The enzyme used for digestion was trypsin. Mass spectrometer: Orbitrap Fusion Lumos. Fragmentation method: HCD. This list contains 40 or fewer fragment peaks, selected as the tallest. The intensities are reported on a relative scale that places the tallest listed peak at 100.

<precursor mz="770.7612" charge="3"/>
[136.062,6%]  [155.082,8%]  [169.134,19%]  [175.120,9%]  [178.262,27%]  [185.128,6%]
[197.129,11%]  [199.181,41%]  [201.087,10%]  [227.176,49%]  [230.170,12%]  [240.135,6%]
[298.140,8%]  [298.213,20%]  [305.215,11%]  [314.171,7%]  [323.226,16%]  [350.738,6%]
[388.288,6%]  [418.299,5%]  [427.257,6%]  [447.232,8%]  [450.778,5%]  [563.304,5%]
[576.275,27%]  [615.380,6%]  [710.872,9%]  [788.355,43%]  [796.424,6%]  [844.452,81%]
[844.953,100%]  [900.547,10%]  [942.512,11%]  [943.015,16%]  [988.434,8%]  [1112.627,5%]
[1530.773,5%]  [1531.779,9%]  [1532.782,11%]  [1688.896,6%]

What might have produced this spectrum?
LLAEPVPGIK(tmtpro)AEPDESNAR - 0.99

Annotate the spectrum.
internal-PG 155.082; internal-PV-CO 169.134; y1 175.120; internal-LA 185.128; internal-PV 197.129; a2 199.181; internal-AE 201.087; b2 227.176; internal-AEP 298.140; b3 298.213; cleaved tag 305.215; internal-LAE 314.171; b4 427.257; y4 447.232; y5 576.275; y10^2+ 710.872; y7 788.355; y13^2+ 844.452; y13^2+ M+1 844.953; internal-PGIK(tmtpro)AE 900.547; y15^2+ 942.512; y15^2+ M+1 943.015; y9 988.434

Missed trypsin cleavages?
Missed cleavages: 1; C-terminal to K10.

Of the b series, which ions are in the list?
b2, b3 and b4.